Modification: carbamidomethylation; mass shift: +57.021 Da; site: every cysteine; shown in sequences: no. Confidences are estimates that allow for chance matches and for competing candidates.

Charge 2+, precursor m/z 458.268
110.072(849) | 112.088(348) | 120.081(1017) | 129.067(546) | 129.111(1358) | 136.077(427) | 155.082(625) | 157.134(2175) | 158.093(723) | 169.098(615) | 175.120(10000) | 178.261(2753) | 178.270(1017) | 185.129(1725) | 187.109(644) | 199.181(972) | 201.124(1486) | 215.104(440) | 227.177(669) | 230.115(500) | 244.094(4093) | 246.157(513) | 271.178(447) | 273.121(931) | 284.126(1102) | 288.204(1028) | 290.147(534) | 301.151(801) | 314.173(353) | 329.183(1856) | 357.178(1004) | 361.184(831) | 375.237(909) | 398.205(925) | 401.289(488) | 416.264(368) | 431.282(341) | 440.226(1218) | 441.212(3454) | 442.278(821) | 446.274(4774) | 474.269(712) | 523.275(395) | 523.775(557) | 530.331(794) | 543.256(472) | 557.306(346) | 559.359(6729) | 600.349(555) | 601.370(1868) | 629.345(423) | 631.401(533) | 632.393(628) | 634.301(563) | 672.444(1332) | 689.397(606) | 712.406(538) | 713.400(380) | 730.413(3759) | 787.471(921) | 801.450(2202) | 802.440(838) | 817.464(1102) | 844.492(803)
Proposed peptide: AGDIIASIR - 99%
PTMs: none | Molecular formula: C39H70N12O13 | Calculated mass: 914.5185 Da | Share of listed intensity explained: 51% | Bonds covered: 8 of 8 | Protein match: histidine kinase (RHE_PE00175, Q2K0G6) | Location: 526-534 | Taxon: Rhizobium etli | Measured neutral mass: 914.521 Da | Order taken from the database: none
What each peak is:
- y(1), 175.120
- y(5), 559.359
- y(4), 446.274
- b(3), 244.094
- int(IA-CO), 157.134
- a(4), 329.183
- int(IA), 185.129
- int(SI), 201.124
- y(6), 672.444
- y(2), 288.204
- b(4), 357.178
- int(II-CO), 199.181
- y(7), 787.471
- y(3), 375.237
- y(8), 844.492
- y(1)-NH3, 158.093
- int(II), 227.177
- b(2), 129.067
- y(2)-NH3, 271.178
- Imm-R-NH3, 112.088

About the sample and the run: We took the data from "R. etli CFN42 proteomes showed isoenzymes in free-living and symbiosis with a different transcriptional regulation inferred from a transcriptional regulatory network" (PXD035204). The sample was taken from Rhizobium etli CFN 42. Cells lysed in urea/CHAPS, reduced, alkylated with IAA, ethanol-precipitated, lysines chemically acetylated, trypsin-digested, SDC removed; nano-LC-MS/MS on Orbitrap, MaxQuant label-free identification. Sample details: strain: CFN42; material: bacteroids from root nodules; setting: symbiosis with Phaseolus vulgaris; time: 18 days post-inoculation. The sample was digested using trypsin. These are HCD spectra acquired on LTQ.